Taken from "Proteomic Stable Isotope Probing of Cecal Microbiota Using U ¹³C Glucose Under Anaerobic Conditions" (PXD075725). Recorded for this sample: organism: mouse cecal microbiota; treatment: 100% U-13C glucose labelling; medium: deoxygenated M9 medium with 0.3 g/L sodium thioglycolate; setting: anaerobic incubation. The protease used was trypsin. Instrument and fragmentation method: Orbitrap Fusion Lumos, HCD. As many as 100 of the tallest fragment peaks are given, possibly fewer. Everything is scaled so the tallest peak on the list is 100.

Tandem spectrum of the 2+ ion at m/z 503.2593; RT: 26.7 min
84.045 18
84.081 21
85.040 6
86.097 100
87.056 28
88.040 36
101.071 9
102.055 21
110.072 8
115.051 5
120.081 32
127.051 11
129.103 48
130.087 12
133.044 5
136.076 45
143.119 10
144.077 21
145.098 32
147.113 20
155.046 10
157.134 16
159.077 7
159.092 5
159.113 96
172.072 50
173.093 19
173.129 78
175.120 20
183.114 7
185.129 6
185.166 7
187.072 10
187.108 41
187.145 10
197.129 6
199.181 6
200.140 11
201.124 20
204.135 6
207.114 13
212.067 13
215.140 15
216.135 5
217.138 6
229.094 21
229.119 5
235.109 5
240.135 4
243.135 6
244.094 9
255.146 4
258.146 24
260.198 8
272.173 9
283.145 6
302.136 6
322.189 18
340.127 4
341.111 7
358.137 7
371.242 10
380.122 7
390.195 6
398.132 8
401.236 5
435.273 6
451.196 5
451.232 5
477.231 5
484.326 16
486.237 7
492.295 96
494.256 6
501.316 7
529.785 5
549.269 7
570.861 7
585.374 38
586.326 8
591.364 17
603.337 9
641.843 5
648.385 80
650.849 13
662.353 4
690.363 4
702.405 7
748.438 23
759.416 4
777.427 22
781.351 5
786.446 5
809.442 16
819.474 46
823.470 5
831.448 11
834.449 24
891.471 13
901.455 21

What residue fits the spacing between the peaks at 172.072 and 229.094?
The interval measures 57.022 and matches glycine (G), residue mass 57.021.

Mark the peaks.
84.045 E-H2O immonium | 86.097 L/I immonium | 87.056 a1 | 102.055 E immonium | 120.081 F immonium | 144.077 a2 | 155.046 b2-NH3 | 172.072 b2 | 175.120 y1 | 212.067 b3-NH3 | 229.094 b3 | 244.094 int GGE | 322.189 y2 | 340.127 b4-H2O | 341.111 b4-NH3 | 358.137 b4 | 398.132 b5-NH3 | 435.273 y3 | 492.295 y4 | 494.256 prec-H2O++ | 591.364 y5 | 648.385 y6 | 759.416 y7-H2O | 777.427 y7 | 834.449 y8 | 891.471 y9

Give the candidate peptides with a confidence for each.
1) NGGEGVGLFR, probability 0.99

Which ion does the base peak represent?
The annotation at m/z 86.097 is L/I immonium, which stands for the immonium ion of leucine or isoleucine.

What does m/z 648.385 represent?
m/z 648.385, ion y6, the last 6 residues (GVGLFR), charge 1+.

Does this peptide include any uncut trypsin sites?
Zero.